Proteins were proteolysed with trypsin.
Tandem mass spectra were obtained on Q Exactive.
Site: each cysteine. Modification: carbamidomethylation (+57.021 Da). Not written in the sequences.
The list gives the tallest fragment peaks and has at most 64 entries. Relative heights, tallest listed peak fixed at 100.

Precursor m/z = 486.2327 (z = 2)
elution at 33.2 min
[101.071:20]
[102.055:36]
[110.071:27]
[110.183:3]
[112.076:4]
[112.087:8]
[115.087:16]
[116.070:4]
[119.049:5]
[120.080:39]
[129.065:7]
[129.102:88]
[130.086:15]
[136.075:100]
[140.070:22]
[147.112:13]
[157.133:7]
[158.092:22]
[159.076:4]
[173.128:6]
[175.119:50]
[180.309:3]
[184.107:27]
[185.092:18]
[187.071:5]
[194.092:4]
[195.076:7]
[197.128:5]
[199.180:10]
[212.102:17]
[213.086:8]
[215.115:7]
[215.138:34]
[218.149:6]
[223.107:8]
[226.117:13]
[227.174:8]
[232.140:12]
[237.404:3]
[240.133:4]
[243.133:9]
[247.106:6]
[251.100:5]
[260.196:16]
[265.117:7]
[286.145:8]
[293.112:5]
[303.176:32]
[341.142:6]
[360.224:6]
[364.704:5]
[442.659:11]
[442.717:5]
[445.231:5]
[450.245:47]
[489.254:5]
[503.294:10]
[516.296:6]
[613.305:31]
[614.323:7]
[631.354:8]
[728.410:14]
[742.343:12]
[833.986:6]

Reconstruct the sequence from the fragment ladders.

The precursor's neutral mass is 970.451 Da, given m/z 486.2327 and charge 2+.

y-ion series, C-terminus onward, starting at 19.018 (water plus a proton):
y1 175.119: +156.101 = R
y2 232.140: +57.021 = G
y3 303.176: +71.036 = A
y4 450.245: +147.069 = F
y5 613.305: +163.060 = Y
y6 742.343: +129.038 = E
What remains between the final y ion and the whole peptide (MH+)? 229.12 = perhaps Q + T (order unknown)

These singly charged ions give only part of the sequence: {229.12}EYFAGR.

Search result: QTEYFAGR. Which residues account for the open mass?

- QT: calculated 229.106, observed 229.12
Whole peptide: calculated 970.451 Da, measured 970.451.

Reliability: 0.99
Peak labels: 101.07 [a1]; 102.06 [Imm-E]; 112.09 [Imm-R-17]; 120.08 [Imm-F]; 129.07 [int(AG)]; 136.08 [Imm-Y]; 158.09 [y1-17]; 175.12 [y1]; 212.10 [b2-18]; 213.09 [b2-17]; 215.12 [y2-17]; 232.14 [y2]; 265.12 [int(EY-28)]; 293.11 [int(EY)]; 303.18 [y3]; 341.14 [b3-18]; 450.25 [y4]; 613.31 [y5]; 742.34 [y6]